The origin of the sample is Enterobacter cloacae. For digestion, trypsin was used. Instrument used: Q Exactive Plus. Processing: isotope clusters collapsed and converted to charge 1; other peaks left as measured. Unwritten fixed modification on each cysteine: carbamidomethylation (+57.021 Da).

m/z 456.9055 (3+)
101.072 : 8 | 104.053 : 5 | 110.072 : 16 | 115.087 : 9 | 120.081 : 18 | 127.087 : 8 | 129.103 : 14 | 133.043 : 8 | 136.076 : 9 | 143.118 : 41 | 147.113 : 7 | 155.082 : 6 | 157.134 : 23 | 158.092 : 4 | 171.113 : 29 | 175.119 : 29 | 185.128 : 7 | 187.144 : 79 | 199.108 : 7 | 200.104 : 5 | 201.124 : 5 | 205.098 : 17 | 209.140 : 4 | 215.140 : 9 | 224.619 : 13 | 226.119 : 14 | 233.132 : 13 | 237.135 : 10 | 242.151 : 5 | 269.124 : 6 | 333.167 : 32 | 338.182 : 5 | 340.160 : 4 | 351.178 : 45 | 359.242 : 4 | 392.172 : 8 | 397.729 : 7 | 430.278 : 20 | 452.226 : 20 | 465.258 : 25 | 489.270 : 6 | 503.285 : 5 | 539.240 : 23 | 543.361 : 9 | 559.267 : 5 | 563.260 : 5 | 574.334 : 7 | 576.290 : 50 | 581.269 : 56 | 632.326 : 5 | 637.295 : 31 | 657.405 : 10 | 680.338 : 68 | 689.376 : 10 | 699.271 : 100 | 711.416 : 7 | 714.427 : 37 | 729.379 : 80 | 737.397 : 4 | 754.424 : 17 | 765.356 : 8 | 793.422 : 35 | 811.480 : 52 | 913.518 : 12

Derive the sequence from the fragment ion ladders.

Taking the precursor at m/z 456.9055 with its charge of 3+, we get a neutral mass of 1367.695 Da.

The y-ion series, read from the C-terminus, with a start of 19.018 (water plus a proton):
y1 175.119: +156.101 = R
y2 338.182: +163.063 = Y
y3 452.226: +114.044 = N
y4 581.269: +129.043 = E
y5 680.338: +99.069 = V
y6 793.422: +113.084 = L/I
Gap from the last y ion to MH+: 575.28 = a gap, not read here

b ladder (N-terminus first), start = proton (1.007):
b2 237.135: +236.128 = a gap, perhaps H + V
b3 351.178: +114.043 = N
b5 576.290: +225.112 = a gap, perhaps P + Q
b6 689.376: +113.086 = L/I

Together the steps give {236.128}N{225.112}LVENYR, with each open stretch written as its mass. Each L may be isoleucine.

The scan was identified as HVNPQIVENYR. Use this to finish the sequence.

- HV: calculated 236.127, observed 236.128
- PQ: calculated 225.111, observed 225.112
Whole peptide: calculated 1367.695 Da, measured 1367.695.

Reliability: almost certain
Identified fragments: 101.072 Imm-Q | 110.072 Imm-H | 136.076 Imm-Y | 158.092 y1-NH3 | 175.119 y1 | 209.140 a2 | 224.619 b4++ | 237.135 b2 | 333.167 b3-H2O | 338.182 y2 | 340.160 int. NPQ | 351.178 b3 | 452.226 y3 | 559.267 b5-NH3 | 563.260 y4-H2O | 576.290 b5 | 581.269 y4 | 680.338 y5 | 689.376 b6 | 793.422 y6